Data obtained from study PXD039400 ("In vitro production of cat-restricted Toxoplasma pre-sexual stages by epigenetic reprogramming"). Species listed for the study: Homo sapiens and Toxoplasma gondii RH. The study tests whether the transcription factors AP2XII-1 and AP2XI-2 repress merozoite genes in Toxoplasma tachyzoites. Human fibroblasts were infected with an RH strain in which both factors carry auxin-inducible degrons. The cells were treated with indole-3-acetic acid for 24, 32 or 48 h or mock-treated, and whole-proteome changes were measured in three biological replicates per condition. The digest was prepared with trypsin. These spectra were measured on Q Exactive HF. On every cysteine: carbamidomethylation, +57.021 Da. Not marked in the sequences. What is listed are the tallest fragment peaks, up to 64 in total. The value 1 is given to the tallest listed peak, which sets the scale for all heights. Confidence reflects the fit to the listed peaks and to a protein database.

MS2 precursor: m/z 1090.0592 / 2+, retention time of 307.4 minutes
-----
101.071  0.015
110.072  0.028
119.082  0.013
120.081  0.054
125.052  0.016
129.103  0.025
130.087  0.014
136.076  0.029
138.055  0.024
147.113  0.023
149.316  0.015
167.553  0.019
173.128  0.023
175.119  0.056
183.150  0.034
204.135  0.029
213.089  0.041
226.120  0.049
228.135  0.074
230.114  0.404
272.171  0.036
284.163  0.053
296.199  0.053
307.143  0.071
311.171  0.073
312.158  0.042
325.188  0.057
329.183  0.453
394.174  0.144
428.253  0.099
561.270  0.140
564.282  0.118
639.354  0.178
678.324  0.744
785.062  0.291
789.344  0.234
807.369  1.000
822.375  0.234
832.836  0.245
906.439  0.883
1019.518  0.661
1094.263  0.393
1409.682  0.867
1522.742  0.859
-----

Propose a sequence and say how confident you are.
  TQVVQTIENFIVENGLSCK (prob. 0.99)

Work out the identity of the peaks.
101.071 (Q immonium); 120.081 (F immonium); 129.103 (y1-H2O); 130.087 (y1-NH3); 147.113 (y1); 213.089 (b2-NH3); 228.135 (internal QV); 230.114 (b2); 307.143 (y2); 311.171 (b3-H2O); 312.158 (b3-NH3); 329.183 (b3); 394.174 (y3); 428.253 (b4); 564.282 (y5); 639.354 (b6-H2O); 678.324 (y6); 807.369 (y7); 906.439 (y8); 1019.518 (y9); 1409.682 (y12); 1522.742 (y13)

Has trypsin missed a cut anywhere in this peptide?
Missed sites: 0.

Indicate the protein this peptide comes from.
Hydrolase, alpha/beta fold family protein (BN1205_085830, B9Q1S8, Toxoplasma gondii), residues 288 to 306.

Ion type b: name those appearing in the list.
b2, b3 and b4.